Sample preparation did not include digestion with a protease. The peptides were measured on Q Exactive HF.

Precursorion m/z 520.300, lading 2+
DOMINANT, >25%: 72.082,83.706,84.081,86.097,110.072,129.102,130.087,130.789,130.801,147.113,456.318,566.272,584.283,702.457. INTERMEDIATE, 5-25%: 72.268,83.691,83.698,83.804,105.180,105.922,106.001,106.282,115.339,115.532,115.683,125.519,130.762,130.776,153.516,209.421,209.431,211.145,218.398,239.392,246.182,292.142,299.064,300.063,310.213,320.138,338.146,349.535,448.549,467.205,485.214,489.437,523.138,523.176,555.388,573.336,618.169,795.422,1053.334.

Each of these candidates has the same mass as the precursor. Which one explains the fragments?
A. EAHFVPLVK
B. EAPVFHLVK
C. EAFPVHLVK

It's A: EAHFVPLVK.

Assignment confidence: firm
Ion assignments:
147.113	y1
246.182	y2
456.318	y4
555.388	y5
702.457	y6
338.146	b3
485.214	b4
584.283	b5
129.102	y1-H2O
130.087	y1-NH3
320.138	b3-H2O
467.205	b4-H2O
566.272	b5-H2O
211.145	int. PL
310.213	int. VPL
72.082	imm. V
84.081	imm. K-NH3
86.097	imm. L/I
110.072	imm. H